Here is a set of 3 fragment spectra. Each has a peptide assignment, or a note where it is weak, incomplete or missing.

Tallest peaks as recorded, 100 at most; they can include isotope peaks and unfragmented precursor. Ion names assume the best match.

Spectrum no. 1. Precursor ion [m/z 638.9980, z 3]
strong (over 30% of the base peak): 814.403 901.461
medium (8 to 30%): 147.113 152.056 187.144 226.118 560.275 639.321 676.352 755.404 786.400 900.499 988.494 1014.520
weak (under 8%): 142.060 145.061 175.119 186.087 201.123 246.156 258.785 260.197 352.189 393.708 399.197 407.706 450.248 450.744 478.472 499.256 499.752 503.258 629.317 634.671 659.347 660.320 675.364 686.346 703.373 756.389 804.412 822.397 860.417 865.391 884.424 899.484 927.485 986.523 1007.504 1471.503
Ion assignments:
901.461: y8
814.403: b7
1014.520: b9
988.494: y9
226.118: internal PQ
147.113: y1
786.400: y7-H2O
676.352: y6
187.144: a2
927.485: b8
201.123: internal IS
260.197: y2
186.087: internal GQ
407.706: b7++
986.523: a9
686.346: b6
804.412: y7
399.197: b7-NH3++
First choice: TIREEGQISPQTDAQ(+0.98)LK
Confidence in the match: 0.50
Also possible: TIREEGQISPQ(+0.98)TDAQLK - 0.45
Too few site-determining ions to place the modification firmly.

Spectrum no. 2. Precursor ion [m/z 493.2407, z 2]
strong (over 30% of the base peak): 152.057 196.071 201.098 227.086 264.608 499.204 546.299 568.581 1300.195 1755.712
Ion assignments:
546.299: y4
First choice: FYEKQDR
Confidence in the match: 0.50

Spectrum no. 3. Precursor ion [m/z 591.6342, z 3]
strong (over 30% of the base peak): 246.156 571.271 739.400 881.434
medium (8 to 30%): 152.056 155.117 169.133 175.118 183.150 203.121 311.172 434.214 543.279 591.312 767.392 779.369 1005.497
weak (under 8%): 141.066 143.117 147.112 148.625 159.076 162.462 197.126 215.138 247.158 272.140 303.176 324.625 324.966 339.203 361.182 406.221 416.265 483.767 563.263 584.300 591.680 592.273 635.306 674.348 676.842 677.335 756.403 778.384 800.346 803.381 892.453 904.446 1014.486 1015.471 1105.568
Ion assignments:
571.271: b5
246.156: y2
739.400: a7
881.434: b8
169.133: internal PV-CO
543.279: a5
175.118: y1
767.392: b7
311.172: internal PVN
779.369: y7
434.214: b4
247.158: y2 isotope
1105.568: y10
892.453: y8
406.221: a4
197.126: internal PV
361.182: y3
First choice: RGGYHPVNIGDVFN(+0.98)AR
Confidence in the match: 0.99
Formula: C78H117N25O23
Mass error: +3.0 ppm
Cleavages seen: 9 of 15

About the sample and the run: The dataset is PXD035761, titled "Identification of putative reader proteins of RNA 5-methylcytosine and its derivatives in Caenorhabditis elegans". The sample is from Caenorhabditis elegans. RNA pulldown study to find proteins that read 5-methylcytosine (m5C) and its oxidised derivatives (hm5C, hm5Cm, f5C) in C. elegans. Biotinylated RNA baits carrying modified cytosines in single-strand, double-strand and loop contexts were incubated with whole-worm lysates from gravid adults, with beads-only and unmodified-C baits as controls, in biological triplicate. Protein digestion was performed with trypsin. The instrument was Q Exactive. Charge deconvolution was applied to those fragments whose charge was readable.